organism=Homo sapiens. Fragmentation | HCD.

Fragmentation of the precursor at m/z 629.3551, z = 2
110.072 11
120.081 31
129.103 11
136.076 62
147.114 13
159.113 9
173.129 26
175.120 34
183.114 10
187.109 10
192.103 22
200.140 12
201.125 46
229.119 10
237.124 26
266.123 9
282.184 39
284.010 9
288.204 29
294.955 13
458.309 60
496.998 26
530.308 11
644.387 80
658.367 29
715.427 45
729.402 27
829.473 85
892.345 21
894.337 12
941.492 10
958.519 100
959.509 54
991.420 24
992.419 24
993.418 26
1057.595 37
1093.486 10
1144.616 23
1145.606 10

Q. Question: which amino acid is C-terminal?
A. R (arginine).

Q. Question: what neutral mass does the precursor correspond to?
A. 1256.696 Da. Working: subtract the proton mass 1.00728 from the m/z, then multiply by 2.

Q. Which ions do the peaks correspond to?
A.
ion	m/z
y_8	958.519
y_7	829.473
y_5	644.387
y_4	458.309
b_2	201.125
y_6	715.427
b_3-H2O	282.184
y_9	1057.595
y_1	175.120
y_2	288.204
a_2	173.129
y_10	1144.616
int SV	187.109
y_8-NH3	941.492
int VE	229.119
b_2-H2O	183.114
int SV-CO	159.113

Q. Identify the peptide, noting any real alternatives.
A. LSVENAWGILR
Estimated confidence: confident, 99%
Other candidates: none in contention

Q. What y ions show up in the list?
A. y1, y2, y4, y5, y6, y7, y8, y9 and y10.

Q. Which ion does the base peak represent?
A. The annotation at m/z 958.519 is y_8, which stands for the last 8 residues (ENAWGILR), charge 1+.

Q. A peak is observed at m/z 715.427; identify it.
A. The signal at m/z 715.427 is annotated y_6: the last 6 residues (AWGILR), charge 1+.

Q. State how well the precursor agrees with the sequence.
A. The expected m/z is 629.3511, making the error +6.3 ppm.